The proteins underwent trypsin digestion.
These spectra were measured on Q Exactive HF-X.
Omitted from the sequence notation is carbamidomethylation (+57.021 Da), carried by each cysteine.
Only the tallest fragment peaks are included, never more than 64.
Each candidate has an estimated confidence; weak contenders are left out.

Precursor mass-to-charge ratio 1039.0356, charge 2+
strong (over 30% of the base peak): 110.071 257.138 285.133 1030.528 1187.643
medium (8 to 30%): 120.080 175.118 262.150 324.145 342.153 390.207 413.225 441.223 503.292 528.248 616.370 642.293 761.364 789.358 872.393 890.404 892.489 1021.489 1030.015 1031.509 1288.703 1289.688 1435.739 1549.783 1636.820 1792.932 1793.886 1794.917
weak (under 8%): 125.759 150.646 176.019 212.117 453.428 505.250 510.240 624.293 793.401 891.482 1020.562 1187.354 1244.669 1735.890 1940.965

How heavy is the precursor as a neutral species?
By the relation M = (m/z − 1.00728) × 2, M is 2076.057 Da.

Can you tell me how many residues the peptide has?
Residue count: 18.

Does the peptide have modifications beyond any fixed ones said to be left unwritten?
Nope.

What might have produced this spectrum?
HFGVSNFTPAQFQLLQSR
Probability correct: 99%

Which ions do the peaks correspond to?
| m/z | ion |
|---|---|
| 110.071 | imm(H) |
| 120.080 | imm(F) |
| 175.118 | y1 |
| 257.138 | a2 |
| 262.150 | y2 |
| 285.133 | b2 |
| 324.145 | b3-H2O |
| 342.153 | b3 |
| 390.207 | y3 |
| 413.225 | a4 |
| 441.223 | b4 |
| 503.292 | y4 |
| 510.240 | b5-H2O |
| 528.248 | b5 |
| 616.370 | y5 |
| 624.293 | b6-H2O |
| 642.293 | b6 |
| 761.364 | a7 |
| 789.358 | b7 |
| 872.393 | b8-H2O |
| 890.404 | b8 |
| 891.482 | y7 |
| 1030.015 | precursor-H2O^2 |
| 1030.528 | precursor-NH3^2 |
| 1187.643 | y10 |
| 1288.703 | y11 |
| 1435.739 | y12 |
| 1549.783 | y13 |
| 1636.820 | y14 |
| 1735.890 | y15 |
| 1792.932 | y16 |

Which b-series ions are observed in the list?
b2, b3, b4, b5, b6, b7 and b8.

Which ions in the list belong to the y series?
y1, y2, y3, y4, y5, y7, y10, y11, y12, y13, y14, y15 and y16.